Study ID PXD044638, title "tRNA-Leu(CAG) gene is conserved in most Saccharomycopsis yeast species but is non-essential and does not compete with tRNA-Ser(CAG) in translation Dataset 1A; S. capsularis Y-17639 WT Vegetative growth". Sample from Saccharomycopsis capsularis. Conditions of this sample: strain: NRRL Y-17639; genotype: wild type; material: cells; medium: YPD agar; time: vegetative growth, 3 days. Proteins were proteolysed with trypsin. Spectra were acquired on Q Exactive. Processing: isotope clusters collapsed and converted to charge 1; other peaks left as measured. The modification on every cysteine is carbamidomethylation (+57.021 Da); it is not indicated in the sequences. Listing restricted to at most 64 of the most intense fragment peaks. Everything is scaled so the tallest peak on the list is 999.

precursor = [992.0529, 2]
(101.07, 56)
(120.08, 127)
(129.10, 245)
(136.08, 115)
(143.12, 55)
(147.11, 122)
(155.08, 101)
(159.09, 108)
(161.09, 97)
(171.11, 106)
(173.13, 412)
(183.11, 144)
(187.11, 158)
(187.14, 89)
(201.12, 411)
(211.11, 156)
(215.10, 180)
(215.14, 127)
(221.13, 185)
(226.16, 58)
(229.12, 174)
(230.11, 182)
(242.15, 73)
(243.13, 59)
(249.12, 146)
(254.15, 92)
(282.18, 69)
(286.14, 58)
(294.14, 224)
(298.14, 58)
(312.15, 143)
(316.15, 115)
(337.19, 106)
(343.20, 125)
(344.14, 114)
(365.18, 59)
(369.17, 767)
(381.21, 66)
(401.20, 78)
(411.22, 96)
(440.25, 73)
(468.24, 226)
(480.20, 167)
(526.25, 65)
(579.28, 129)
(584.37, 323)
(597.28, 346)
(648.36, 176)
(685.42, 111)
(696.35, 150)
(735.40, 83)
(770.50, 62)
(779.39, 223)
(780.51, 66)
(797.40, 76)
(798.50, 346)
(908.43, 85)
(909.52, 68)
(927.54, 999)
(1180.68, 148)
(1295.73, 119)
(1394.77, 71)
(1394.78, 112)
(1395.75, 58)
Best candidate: KITQITIEPGVDVEVTVAA
Confidence: 0.90
Chemical formula: C88H151N21O30
Cleavages seen: 8 of 18
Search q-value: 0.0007
From protein: Small ribosomal subunit protein uS10 (DASC09_022180, A0AAV5QJ76)
Fragment annotation:
101.07	immonium Q
161.09	y2
242.15	y3-H2O
254.15	internal PGV
343.20	y4-H2O
344.14	internal DVE
369.17	internal PGVD
468.24	internal PGVDV
584.37	b5
597.28	internal PGVDVE
648.36	b12++
685.42	b6
798.50	b7
927.54	b8
1180.68	b11
1394.78	b13